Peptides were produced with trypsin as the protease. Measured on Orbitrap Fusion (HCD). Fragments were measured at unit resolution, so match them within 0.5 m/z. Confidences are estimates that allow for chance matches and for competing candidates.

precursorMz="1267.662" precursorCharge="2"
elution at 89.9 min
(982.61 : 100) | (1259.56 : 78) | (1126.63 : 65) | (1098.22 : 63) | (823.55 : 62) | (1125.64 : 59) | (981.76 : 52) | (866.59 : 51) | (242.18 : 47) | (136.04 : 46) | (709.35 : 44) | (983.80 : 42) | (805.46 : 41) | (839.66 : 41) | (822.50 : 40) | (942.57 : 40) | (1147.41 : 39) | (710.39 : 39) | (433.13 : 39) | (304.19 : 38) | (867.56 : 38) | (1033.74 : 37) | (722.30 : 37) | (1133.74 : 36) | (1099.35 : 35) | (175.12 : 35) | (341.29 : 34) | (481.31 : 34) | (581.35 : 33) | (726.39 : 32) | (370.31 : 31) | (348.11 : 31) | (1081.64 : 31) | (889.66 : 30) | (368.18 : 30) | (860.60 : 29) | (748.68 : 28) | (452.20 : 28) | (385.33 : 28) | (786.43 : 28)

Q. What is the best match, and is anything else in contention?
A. QLVEQQILESIQGSGTYVKEER (confidence 99%)

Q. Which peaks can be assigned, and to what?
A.
imm(Y): 136.04
y1: 175.12
b2: 242.18
y2: 304.19
b3: 341.29
y3: 433.13
b4-H2O: 452.20
b5-NH3: 581.35
b6: 726.39
b7-NH3: 822.50
y6: 823.55
y8: 981.76
b9: 1081.64
y10: 1125.64
y20++: 1147.41

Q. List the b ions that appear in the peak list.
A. b2, b3, b6 and b9.